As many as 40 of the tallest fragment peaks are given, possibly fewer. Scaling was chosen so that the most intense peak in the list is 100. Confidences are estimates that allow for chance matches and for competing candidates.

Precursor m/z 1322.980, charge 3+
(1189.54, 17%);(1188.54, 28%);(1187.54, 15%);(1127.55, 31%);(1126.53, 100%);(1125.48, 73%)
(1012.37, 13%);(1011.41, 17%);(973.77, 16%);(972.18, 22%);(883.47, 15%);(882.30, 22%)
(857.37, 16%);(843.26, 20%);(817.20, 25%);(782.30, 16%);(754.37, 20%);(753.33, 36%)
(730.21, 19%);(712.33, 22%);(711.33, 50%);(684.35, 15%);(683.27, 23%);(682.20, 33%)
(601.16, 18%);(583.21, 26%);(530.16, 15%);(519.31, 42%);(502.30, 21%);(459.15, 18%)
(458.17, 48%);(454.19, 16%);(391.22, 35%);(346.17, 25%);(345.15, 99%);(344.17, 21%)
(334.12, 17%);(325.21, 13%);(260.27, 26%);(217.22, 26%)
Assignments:
mz,ion
391.22,y3 +MLK
519.31,y4 +Q
682.20,y5 +Y
753.33,y6 +A
882.30,y7 +E
1011.41,y8 +E
1125.48,y9 +N
1126.53,y19^2+
345.15,b3 +SEQ
458.17,b4 +L
711.33,b7 +PGV
782.30,b8 +A
1187.54,b11 +EEF
502.30,y4-NH3
260.27,y2 or y4^2+
459.15,b4 M+1
712.33,b7 M+1
754.37,y6 M+1
883.47,y7 M+1
1012.37,y8 M+1
Best hit: SEQLPGVAEEFLETDAPVFWAQQGLVNEEAYQMLK (confidence 0.90)
Modifications: none
Elemental formula: C179H268N42O58S
Calculated monoisotopic mass: 3965.9033 Da
Intensity explained: 64%
Cleavages seen: 13 of 34
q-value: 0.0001
Protein match: Uncharacterized protein YneT (yneT, Q45065)
Taxon: Bacillus subtilis

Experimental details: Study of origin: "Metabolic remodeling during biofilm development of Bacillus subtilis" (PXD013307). Species of origin: Bacillus subtilis subsp. subtilis NCIB 3610 = ATCC 6051 = DSM 10. The proteins were cleaved with trypsin. Method used for fragmentation: HCD. Fragment tolerance: 0.5 m/z.